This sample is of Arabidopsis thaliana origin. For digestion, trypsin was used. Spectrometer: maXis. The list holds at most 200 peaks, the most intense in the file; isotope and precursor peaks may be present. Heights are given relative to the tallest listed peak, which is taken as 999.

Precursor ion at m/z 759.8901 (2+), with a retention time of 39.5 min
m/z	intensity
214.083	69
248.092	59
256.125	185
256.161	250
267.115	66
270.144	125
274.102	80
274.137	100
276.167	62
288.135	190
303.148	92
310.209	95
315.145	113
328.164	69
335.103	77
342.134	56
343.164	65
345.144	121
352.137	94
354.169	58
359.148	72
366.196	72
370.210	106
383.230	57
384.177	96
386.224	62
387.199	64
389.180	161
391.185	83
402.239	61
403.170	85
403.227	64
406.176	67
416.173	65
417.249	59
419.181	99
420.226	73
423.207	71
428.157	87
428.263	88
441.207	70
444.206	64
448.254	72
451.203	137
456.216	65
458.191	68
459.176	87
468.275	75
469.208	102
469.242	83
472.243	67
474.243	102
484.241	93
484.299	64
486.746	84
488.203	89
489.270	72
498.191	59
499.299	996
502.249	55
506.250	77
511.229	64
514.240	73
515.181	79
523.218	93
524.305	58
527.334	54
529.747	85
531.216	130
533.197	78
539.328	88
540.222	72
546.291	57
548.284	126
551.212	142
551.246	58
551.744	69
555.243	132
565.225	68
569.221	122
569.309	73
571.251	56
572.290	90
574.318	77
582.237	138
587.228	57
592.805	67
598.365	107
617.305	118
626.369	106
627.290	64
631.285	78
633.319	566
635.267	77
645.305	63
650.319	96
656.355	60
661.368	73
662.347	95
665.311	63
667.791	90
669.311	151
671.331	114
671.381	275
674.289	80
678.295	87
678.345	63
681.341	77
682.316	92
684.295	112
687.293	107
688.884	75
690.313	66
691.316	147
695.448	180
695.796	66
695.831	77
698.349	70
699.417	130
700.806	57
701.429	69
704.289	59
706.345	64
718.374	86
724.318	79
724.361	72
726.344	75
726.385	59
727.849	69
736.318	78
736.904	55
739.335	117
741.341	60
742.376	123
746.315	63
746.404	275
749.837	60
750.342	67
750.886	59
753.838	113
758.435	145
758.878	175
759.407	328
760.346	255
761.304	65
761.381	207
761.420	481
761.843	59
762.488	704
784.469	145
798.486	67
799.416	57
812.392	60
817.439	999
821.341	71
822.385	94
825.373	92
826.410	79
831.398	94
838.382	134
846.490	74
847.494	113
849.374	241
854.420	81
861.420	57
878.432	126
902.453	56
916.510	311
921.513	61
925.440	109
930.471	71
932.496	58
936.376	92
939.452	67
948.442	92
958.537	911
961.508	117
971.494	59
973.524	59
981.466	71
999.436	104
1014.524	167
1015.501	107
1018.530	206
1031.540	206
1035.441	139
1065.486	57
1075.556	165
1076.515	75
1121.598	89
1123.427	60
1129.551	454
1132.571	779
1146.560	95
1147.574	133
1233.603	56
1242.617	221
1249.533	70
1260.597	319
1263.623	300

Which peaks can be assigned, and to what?
256.16 b3 | 387.20 b4 | 499.30 y4 | 598.37 y5 | 699.42 y6 | 724.36 y14++ | 750.89 precursor-H2O++ | 846.49 y7 | 961.51 y8 | 1018.53 y9 | 1075.56 y10 | 1132.57 y11 | 1263.62 y12

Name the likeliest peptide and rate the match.
AAIMGGGDFTVPVQR (99%)

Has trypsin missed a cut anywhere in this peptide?
Zero missed sites.

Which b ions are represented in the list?
b3 and b4.

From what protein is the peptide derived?
(thale cress) hypothetical protein (AT9943_LOCUS17149, A0A7G2F241), residues 867 to 881 (not unique: other genes encoding it, 8).

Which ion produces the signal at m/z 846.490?
The identity of the m/z 846.490 peak is y7: the last 7 residues (FTVPVQR), charge 1+.